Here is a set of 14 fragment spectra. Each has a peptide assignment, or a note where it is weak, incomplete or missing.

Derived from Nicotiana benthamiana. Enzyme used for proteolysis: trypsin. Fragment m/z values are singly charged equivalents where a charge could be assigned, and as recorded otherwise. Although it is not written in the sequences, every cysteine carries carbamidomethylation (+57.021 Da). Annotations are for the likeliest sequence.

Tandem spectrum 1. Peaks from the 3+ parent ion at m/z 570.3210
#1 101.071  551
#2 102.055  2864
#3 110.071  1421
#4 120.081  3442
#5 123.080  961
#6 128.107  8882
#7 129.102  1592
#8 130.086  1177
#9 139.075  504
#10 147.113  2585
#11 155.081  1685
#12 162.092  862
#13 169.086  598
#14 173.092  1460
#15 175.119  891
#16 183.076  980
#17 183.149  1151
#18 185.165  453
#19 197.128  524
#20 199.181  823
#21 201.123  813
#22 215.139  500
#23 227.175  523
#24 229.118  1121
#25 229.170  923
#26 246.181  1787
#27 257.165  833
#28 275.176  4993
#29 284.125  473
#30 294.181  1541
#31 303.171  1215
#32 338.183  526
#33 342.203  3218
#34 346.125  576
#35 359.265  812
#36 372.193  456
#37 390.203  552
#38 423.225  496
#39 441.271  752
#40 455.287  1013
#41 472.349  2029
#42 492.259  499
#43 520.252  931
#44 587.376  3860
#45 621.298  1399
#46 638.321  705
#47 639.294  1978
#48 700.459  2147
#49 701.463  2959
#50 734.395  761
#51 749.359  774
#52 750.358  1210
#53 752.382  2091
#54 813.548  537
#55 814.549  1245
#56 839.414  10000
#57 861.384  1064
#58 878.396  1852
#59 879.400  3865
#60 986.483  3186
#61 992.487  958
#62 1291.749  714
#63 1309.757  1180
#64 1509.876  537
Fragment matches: y1 147.113, y2 246.181, y3 359.265, y4 472.349, y5 587.376, y6 700.459, y7 813.548, y1-H2O 129.102, y1-NH3 130.086, b2-H2O 183.076, b3-H2O 284.125, b5-H2O 520.252, b6-H2O 621.298, b7-H2O 749.359, b8-H2O 878.396, a1 102.055, a2 173.092, internal TVH 338.183, internal LLD 342.203, internal DLLV 441.271, internal LLDL 455.287, imm. Q 101.071, imm. H 110.071
Peptide: EATVHTQELLDLLVK
Confidence: 0.99
Modified residues: none
Backbone bonds with an ion: 7 of 14
Precursor neutral mass: 1707.941 Da

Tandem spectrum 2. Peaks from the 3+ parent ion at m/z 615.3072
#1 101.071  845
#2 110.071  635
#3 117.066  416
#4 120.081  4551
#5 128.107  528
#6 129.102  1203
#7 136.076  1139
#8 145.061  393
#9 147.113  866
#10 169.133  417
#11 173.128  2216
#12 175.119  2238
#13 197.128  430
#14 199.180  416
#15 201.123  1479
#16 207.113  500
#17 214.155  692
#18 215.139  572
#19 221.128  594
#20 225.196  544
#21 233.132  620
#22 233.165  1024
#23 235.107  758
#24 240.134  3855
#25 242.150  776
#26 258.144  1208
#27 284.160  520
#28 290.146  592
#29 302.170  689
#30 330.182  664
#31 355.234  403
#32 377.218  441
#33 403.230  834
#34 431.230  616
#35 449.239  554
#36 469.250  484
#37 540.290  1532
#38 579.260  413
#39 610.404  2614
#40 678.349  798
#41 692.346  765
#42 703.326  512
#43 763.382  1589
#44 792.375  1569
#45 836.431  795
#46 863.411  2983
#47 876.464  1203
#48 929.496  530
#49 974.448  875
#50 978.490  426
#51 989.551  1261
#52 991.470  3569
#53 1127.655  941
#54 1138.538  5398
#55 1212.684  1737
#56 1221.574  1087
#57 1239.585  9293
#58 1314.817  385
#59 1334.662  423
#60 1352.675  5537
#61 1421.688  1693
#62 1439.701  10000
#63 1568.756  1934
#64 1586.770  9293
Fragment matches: y1 175.119, y2 290.146, y3 403.230, y4 540.290, y6 792.375, y7 863.411, y8 991.470, y9 1138.538, y10 1239.585, y11 1352.675, y12 1439.701, y13 1586.770, b2 145.061, b3 258.144, y8-NH3 974.448, y10-H2O 1221.574, y11-H2O 1334.662, y12-H2O 1421.688, y13-H2O 1568.756, b3-H2O 240.134, a2 117.066, internal SI-CO 173.128, internal IT-H2O 197.128, internal SI 201.123, internal FS-CO 207.113, internal IT 215.139, internal FS 235.107, internal SIT-H2O 284.160, internal SIT 302.170, internal FSIT 449.239, imm. Q 101.071, imm. H 110.071, imm. F 120.081
Peptide: GSIFSITFQADHHLDR
Confidence: 0.99
Modified residues: none
Backbone bonds with an ion: 13 of 15
Precursor neutral mass: 1842.900 Da

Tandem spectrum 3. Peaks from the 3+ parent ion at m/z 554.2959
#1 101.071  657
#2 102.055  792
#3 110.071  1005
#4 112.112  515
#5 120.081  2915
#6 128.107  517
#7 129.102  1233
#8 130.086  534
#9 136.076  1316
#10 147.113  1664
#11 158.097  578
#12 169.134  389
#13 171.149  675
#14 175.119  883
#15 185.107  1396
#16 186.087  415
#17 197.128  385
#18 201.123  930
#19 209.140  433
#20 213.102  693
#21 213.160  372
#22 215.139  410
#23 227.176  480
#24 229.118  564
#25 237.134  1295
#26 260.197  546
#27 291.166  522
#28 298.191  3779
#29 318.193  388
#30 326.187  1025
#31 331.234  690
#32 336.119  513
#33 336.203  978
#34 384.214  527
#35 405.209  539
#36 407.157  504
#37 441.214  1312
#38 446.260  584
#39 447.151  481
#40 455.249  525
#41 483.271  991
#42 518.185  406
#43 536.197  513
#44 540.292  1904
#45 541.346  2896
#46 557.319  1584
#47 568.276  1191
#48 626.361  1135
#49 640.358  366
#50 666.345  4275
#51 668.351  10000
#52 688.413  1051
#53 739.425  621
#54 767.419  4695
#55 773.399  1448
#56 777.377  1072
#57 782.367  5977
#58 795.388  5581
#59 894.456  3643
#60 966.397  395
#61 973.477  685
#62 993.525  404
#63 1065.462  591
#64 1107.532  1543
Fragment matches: y1 175.119, y5 541.346, y6 688.413, b6 626.361, b7 773.399, b9 973.477, imm. E 102.055, imm. F 120.081
Peptide: RAEVLGM(ox)AEFPVLGR
Confidence: 0.90
Modified residues: oxidation on M7
Backbone bonds with an ion: 5 of 14
Precursor neutral mass: 1659.866 Da

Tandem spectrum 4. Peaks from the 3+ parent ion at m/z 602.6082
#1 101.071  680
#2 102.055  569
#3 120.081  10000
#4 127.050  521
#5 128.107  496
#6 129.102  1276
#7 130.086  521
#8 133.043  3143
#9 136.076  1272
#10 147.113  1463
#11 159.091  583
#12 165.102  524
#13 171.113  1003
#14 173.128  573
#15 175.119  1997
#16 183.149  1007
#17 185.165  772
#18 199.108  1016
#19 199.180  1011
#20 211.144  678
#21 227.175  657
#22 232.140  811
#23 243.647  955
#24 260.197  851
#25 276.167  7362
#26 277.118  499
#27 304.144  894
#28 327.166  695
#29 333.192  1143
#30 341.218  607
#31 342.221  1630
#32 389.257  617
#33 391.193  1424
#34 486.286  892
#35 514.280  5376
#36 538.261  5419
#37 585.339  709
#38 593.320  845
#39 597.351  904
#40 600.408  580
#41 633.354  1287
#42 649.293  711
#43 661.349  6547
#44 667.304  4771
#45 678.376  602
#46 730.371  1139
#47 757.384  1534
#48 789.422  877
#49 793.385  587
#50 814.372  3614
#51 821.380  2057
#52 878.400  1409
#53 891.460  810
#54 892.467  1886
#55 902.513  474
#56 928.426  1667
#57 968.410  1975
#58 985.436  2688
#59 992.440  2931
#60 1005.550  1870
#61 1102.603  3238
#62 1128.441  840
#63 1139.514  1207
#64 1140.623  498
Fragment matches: y1 175.119, y2 276.167, y3 391.193, y4 538.261, y5 667.304, y6 814.372, y8 985.436, b2 304.144, b4 514.280, b5 661.349, b6 821.380, b7 878.400, b8 992.440, b9 1139.514, y5-H2O 649.293, y8-NH3 968.410, y9-NH3 1128.441, b5-CH4SO 597.351, b6-CH4SO 757.384, a4 486.286, a5 633.354, a6 793.385, internal PI-CO 183.149, internal PI 211.144, internal FE 277.118, imm. E 102.055, imm. F 120.081, imm. C(cam) 133.043
Peptide: M(ox)RPIFCGNFEFDTR
Confidence: 0.99
Modified residues: oxidation on M1
Backbone bonds with an ion: 11 of 13
Precursor neutral mass: 1804.803 Da

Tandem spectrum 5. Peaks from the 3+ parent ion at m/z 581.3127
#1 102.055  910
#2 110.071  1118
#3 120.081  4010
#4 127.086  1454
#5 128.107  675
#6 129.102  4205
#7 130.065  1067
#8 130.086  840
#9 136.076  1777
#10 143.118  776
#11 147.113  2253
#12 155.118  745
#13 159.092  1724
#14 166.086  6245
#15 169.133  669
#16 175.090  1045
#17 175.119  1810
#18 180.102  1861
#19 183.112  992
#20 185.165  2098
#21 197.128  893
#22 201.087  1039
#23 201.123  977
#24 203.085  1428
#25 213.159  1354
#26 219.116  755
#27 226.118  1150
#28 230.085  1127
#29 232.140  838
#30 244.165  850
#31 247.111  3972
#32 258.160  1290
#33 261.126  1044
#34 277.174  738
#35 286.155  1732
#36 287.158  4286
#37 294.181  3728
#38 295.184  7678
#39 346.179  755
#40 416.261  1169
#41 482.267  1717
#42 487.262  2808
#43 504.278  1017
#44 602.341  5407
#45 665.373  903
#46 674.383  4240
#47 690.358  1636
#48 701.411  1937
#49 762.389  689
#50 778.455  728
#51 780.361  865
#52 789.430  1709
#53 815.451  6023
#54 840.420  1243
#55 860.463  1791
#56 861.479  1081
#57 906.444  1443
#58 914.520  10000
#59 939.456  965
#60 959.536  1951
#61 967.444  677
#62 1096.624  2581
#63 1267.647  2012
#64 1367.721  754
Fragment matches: y1 175.119, y4 487.262, y7 762.389, y9 906.444, b2 213.159, a2 185.165, imm. E 102.055, imm. F 120.081
Peptide: LVGVPQLEGSGAFPNTR
Confidence: 0.90
Modified residues: none
Backbone bonds with an ion: 5 of 16
Precursor neutral mass: 1740.916 Da

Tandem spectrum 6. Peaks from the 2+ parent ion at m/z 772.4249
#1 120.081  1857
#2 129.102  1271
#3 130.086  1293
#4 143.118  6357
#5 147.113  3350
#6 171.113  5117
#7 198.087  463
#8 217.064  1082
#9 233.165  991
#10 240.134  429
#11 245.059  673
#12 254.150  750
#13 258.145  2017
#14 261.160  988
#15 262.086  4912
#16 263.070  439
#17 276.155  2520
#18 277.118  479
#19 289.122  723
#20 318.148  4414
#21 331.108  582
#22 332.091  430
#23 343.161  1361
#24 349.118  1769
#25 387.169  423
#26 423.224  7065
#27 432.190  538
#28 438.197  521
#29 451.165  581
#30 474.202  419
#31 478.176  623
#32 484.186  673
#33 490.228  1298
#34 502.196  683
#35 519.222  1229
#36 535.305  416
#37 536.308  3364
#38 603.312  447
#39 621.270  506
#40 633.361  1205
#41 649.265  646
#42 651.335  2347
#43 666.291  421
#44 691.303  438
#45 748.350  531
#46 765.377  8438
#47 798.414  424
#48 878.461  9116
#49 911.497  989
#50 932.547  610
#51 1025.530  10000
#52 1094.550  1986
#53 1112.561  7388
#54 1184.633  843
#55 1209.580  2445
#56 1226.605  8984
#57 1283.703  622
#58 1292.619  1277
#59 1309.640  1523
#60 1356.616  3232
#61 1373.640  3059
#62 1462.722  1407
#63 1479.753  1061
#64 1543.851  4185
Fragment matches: y1 147.113, y2 276.155, y3 423.224, y4 536.308, y5 633.361, y8 932.547, y9²⁺ 535.305, y10 1184.633, y11 1283.703, b2 261.160, b7 798.414, b8 911.497, y1-H2O 129.102, y1-NH3 130.086, y2-H2O 258.145, a2 233.165, precursor 1543.851, imm. F 120.081
Peptide: FLVDHSVLPLFEK
Confidence: 0.55
Also possible: FLVDHSVIPIFEK (confidence 0.35)
Precursor neutral mass: 1542.835 Da

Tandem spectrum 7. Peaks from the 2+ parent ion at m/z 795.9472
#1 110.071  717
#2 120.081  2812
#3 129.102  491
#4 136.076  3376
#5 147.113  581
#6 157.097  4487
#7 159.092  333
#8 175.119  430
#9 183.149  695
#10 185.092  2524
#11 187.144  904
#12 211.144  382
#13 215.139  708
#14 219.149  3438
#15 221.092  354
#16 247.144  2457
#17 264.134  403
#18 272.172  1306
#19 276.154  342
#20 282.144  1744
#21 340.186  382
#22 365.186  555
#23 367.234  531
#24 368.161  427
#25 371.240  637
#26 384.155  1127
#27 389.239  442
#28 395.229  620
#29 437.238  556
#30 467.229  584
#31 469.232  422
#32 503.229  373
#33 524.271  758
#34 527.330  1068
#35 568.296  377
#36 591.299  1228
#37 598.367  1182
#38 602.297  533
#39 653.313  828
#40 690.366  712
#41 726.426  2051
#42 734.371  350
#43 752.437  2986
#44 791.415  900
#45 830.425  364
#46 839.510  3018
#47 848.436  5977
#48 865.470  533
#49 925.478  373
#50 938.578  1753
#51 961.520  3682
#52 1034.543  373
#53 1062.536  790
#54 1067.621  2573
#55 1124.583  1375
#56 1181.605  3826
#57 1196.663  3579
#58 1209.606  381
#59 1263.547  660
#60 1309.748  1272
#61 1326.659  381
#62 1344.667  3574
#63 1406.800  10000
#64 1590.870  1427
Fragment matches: y1 175.119, y2 272.172, y3 371.240, y5 527.330, y6 598.367, y7 726.426, y8 839.510, y9 938.578, y10 1067.621, y11 1196.663, y12 1309.748, y13 1406.800, y14²⁺ 752.437, b2 185.092, b3 282.144, b4 395.229, b5 524.271, b6 653.313, b8 865.470, b3-H2O 264.134, b7-H2O 734.371, a2 157.097, a4 367.234, internal PI-CO 183.149, internal PI 211.144, internal PIE 340.186, internal PPIE 437.238, internal PIEE 469.232, internal PIEEV 568.296
Peptide: SPPIEEVIQAGVVPR
Confidence: 0.99
Modified residues: none
Backbone bonds with an ion: 13 of 14
Precursor neutral mass: 1589.880 Da

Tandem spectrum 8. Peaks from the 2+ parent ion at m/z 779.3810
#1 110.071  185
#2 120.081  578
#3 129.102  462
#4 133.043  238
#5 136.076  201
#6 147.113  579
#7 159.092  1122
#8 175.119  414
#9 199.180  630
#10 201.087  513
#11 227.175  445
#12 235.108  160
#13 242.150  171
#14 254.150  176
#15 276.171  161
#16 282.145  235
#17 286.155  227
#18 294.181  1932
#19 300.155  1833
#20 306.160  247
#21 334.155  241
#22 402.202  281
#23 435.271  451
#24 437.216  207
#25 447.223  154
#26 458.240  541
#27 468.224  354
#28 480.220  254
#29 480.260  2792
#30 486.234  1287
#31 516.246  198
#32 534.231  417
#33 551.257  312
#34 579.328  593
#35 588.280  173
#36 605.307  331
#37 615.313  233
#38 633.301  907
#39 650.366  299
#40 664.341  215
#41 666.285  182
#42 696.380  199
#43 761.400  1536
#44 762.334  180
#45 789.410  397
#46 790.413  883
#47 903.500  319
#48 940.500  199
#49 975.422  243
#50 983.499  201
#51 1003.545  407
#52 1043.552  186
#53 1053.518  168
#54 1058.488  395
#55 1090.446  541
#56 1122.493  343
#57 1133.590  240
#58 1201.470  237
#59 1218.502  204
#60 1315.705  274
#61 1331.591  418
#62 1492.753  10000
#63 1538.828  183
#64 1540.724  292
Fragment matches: y1 147.113, y8 975.422, y9 1090.446, y10 1218.502, y11 1331.591, b2 227.175, y1-H2O 129.102, y10-NH3 1201.470, a2 199.180, imm. Y 136.076, imm. W 159.092
Peptide: LILQDGYDSYGWK
Confidence: 0.90
Modified residues: none
Backbone bonds with an ion: 5 of 12
Precursor neutral mass: 1556.747 Da

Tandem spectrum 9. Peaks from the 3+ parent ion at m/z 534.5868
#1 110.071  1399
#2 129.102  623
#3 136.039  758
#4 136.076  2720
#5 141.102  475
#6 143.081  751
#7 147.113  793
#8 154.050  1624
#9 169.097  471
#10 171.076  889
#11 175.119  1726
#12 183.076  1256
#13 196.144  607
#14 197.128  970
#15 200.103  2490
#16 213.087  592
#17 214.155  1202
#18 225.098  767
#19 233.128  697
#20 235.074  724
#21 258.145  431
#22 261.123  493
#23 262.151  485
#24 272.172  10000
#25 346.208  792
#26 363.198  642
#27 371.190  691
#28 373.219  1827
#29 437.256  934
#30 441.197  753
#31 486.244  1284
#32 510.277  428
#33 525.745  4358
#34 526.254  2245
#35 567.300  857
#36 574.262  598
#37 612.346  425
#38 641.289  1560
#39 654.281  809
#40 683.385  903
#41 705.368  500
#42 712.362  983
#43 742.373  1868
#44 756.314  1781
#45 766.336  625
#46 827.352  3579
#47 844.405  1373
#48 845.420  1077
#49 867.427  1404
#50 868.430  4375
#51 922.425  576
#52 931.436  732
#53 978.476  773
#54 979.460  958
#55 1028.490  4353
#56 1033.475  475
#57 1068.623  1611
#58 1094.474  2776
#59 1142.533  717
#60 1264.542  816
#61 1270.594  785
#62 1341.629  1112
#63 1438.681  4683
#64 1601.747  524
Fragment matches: y1 175.119, y3 373.219, y4 510.277, y5 567.300, y8 844.405, y9 931.436, y10 1028.490, y11 1142.533, y13 1270.594, y14 1341.629, y15 1438.681, b2 261.123, b6 574.262, b7-NH3 654.281, a2 233.128, precursor 1601.747, internal AGA 200.103, imm. H 110.071, imm. Y 136.076
Peptide: YPAGANPSGGYGHPTR
Confidence: 0.99
Modified residues: none
Backbone bonds with an ion: 11 of 15
Precursor neutral mass: 1600.739 Da

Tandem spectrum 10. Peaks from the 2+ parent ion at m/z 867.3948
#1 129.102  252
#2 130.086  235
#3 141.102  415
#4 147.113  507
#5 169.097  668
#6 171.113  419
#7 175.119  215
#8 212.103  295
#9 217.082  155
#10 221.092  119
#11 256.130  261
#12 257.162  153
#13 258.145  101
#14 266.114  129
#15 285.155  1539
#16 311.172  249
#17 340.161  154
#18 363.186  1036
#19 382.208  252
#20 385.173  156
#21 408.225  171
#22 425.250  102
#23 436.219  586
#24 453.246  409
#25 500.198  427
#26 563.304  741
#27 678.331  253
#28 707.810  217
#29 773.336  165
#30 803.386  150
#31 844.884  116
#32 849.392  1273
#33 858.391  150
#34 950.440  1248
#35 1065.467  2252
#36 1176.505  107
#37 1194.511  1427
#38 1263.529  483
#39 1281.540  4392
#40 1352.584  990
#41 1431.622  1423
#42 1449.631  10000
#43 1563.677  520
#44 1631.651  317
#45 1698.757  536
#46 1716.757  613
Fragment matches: y1 147.113, y3 363.186, y5 563.304, y6 678.331, y8 849.392, y9 950.440, y10 1065.467, y11 1194.511, y12 1281.540, y13 1352.584, y14 1449.631, y15 1563.677, b2 171.113, b3 285.155, b4 382.208, b5 453.246, y1-H2O 129.102, y1-NH3 130.086, y2-H2O 258.145, y11-H2O 1176.505, y12-H2O 1263.529, y14-H2O 1431.622, y15-H2O²⁺ 773.336, b5-NH3 436.219, a3 257.162, a5 425.250, precursor-H2O²⁺ 858.391, internal PA-CO 141.102, internal PA 169.097, internal NP 212.103, internal SE 217.082, internal PAS 256.130, internal GNPA 340.161, internal PASE 385.173, internal PASED 500.198
Peptide: LGNPASEDTGNDSLSEK
Confidence: 0.99
Modified residues: none
Backbone bonds with an ion: 12 of 16
Precursor neutral mass: 1732.775 Da

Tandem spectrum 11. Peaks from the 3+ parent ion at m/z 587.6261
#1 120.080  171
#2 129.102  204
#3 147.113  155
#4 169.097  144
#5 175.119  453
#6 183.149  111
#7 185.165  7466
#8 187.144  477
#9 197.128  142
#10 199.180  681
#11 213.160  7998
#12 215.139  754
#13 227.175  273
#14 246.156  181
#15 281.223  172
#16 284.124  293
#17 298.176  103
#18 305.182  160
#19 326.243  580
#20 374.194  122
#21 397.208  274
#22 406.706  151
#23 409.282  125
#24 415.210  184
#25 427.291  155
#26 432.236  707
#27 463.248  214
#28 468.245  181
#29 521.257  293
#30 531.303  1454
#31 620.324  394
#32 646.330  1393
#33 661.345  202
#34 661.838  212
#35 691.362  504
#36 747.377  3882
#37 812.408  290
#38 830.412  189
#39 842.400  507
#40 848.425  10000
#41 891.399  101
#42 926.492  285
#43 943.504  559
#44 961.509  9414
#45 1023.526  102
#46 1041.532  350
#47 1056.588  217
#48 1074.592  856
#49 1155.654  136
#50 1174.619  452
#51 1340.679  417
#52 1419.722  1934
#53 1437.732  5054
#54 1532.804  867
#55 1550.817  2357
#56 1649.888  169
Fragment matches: y1 175.119, y5 661.345, y7 891.399, b2 213.160, a2 185.165, imm. F 120.080
Peptide: VLPALASAM(ox)DDFQNPR
Confidence: 0.90
Modified residues: oxidation on M9
Backbone bonds with an ion: 4 of 15
Precursor neutral mass: 1759.856 Da

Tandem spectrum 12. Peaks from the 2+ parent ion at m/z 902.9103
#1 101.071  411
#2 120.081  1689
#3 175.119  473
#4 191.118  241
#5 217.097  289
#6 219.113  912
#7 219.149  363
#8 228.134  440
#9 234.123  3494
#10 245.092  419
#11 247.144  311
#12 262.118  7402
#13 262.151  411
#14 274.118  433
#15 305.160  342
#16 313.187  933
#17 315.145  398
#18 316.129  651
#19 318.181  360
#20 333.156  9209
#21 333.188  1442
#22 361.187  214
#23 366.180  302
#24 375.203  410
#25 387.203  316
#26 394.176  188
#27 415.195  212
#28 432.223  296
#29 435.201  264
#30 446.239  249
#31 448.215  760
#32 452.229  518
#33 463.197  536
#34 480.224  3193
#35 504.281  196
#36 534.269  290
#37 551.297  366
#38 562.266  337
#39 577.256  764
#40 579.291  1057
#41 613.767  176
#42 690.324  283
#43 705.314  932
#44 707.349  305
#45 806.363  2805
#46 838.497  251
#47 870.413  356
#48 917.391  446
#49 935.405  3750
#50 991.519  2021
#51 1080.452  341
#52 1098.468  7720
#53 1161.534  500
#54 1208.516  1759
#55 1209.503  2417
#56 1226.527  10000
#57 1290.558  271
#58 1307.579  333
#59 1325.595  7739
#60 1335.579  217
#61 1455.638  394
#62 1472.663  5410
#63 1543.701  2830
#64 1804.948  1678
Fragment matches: y1 175.119, y2 262.151, y3 333.188, y4 448.215, y5 577.256, y6 705.314, y7 806.363, y8 935.405, y9 1098.468, y10 1226.527, y10²⁺ 613.767, y11 1325.595, y12 1472.663, b2 262.118, b3 333.156, b4 480.224, b5 579.291, b6 707.349, b7 870.413, y8-H2O 917.391, y9-H2O 1080.452, y10-H2O 1208.516, y10-NH3 1209.503, y11-H2O 1307.579, y12-NH3 1455.638, b2-NH3 245.092, b3-H2O 315.145, b3-NH3 316.129, b4-NH3 463.197, b5-NH3 562.266, b6-NH3 690.324, a2 234.123, a3 305.160, a4 452.229, a5 551.297, internal FA-CO 191.118, internal FA 219.113, internal FV-CO 219.149, internal VQ 228.134, internal FV 247.144, internal AFV 318.181, internal FAF 366.180, internal FVQ 375.203, internal AFVQ 446.239, imm. Q 101.071, imm. F 120.081
Peptide: NFAFVQYETQEDASR
Confidence: 0.99
Modified residues: none
Backbone bonds with an ion: 13 of 14
Precursor neutral mass: 1803.806 Da

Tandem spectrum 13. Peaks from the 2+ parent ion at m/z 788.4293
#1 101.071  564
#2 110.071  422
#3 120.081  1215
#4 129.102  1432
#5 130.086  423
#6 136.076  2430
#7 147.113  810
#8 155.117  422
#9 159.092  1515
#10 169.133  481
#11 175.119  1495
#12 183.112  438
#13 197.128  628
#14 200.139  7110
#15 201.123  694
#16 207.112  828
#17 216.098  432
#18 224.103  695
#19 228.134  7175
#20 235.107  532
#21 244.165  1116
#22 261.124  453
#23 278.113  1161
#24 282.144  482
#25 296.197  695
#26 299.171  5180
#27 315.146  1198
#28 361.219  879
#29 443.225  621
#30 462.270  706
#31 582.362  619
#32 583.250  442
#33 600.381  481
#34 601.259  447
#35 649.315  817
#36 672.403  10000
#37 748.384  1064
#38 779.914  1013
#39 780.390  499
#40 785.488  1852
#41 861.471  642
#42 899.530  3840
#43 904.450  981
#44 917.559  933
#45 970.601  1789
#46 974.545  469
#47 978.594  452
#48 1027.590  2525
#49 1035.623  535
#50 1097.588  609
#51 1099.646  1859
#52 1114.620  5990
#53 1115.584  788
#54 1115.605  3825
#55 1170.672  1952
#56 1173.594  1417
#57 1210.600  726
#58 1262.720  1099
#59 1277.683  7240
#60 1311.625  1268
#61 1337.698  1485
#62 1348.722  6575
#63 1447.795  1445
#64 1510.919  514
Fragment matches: y1 175.119, y3 361.219, y4 462.270, y6 672.403, y7 785.488, y8 899.530, y9 1027.590, y10 1114.620, y11 1277.683, y12 1348.722, b2 228.134, b3 299.171, b8 904.450, y10-NH3 1097.588, b3-NH3 282.144, a2 200.139, precursor-NH3²⁺ 779.914, internal AY-CO 207.112, internal SQ 216.098, internal AY 235.107, internal SQNL 443.225, imm. Q 101.071, imm. Y 136.076
Peptide: NIAYSQNLPITSVR
Confidence: 0.99
Modified residues: none
Backbone bonds with an ion: 10 of 13
Precursor neutral mass: 1574.844 Da

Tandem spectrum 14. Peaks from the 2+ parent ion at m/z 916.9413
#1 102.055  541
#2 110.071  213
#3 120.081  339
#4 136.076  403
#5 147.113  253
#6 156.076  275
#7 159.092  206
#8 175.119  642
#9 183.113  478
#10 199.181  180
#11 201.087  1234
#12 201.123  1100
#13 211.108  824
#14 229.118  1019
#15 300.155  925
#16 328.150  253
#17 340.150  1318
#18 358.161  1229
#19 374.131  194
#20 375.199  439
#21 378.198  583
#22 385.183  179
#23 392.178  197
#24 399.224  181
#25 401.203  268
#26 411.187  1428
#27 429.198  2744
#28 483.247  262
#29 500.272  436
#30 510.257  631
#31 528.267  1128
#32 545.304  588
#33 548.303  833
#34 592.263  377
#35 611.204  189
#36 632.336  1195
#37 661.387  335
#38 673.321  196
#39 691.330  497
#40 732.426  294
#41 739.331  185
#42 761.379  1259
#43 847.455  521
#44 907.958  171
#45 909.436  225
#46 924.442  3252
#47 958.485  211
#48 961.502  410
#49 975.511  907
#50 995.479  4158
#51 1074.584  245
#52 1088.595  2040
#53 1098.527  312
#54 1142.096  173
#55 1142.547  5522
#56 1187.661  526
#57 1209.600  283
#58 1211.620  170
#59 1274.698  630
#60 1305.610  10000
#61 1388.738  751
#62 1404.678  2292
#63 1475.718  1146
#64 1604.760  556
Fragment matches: y1 175.119, y3 375.199, y5 545.304, y6 632.336, y7 761.379, y8 924.442, y9 995.479, y10 1142.547, y11 1305.610, y12 1404.678, y13 1475.718, y14 1604.760, b2 229.118, b3 358.161, b4 429.198, b5 528.267, b6 691.330, b8 909.436, b2-H2O 211.108, b3-H2O 340.150, b4-H2O 411.187, b5-H2O 510.257, b6-H2O 673.321, a1 102.055, a2 201.123, a4 401.203, a5 500.272, internal EA 201.087, internal VEA 300.155, internal VEAV 399.224, imm. F 120.081, imm. Y 136.076
Peptide: EVEAVYFAYESGLAER
Confidence: 0.99
Modified residues: none
Backbone bonds with an ion: 12 of 15
Precursor neutral mass: 1831.868 Da